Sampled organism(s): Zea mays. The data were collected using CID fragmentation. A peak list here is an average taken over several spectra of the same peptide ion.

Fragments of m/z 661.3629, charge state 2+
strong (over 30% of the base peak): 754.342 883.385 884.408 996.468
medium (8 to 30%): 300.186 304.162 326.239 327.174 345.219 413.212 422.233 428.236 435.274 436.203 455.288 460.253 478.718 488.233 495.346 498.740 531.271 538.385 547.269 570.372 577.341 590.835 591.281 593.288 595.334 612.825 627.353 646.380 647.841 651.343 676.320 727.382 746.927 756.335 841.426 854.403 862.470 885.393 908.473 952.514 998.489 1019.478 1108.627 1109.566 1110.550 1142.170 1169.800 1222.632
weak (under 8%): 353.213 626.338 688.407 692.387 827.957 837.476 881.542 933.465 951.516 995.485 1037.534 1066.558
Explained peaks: y3 at 345.219; y4 at 460.253; y5 at 591.281; y6 at 754.342; y7 at 883.385; y8 at 996.468; y8++ at 498.740; y9 at 1109.566; y10 at 1222.632; b3 at 326.239; b7 at 862.470
Sequences that fit:
1. VLILEYMDGIR, confident
Mods: none | Formula: C60H100N14O17S | Calculated monoisotopic mass: 1320.7112 Da | Bonds covered: 8 of 10